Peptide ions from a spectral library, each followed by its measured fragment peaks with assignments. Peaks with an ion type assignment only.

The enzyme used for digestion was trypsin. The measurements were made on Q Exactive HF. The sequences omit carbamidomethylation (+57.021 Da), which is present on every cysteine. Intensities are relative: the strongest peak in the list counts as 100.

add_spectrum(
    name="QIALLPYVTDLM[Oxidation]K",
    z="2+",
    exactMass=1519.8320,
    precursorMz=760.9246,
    msms={129.102: (100, "y1-18"), 136.076: (100, "immonium Y"), 147.113: (31, "y1"), 214.155: (82, "a2"), 224.139: (18, "b2-18"), 242.150: (52, "b2"), 261.124: (14, "int. PY"), 295.176: (25, "b3-18"), 313.187: (46, "b3"), 360.192: (6, "int. PYV"), 407.232: (14, "y3"), 408.259: (27, "b4-18"), 426.271: (29, "b4"), 491.751: (5, "y8(2+)"), 521.344: (14, "b5-18"), 576.267: (16, "int. PYVTD"), 623.302: (6, "y5"), 689.351: (6, "int. PYVTDL"), 918.492: (60, "y8-64"), 982.491: (68, "y8"), 1031.572: (16, "y9-64"), 1095.571: (13, "y9"), 1279.685: (6, "y11")}
)
P(correct): 99%

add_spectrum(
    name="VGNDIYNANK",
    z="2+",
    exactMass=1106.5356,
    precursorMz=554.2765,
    msms={84.081: (46, "immonium K-17"), 86.097: (83, "immonium L/I"), 129.102: (100, "a2"), 136.076: (32, "immonium Y"), 147.113: (29, "y1"), 157.097: (13, "b2"), 186.087: (7, "int. NA"), 244.129: (6, "y2-17"), 261.156: (6, "y2"), 271.140: (6, "b3"), 278.113: (2, "int. YN"), 287.098: (3, "int. GND"), 332.193: (6, "y3"), 386.168: (3, "b4"), 446.236: (7, "y4"), 592.270: (2, "y5-17"), 609.299: (17, "y5"), 722.381: (3, "y6"), 837.412: (5, "y7"), 1008.474: (11, "y9")}
)
P(correct): 99%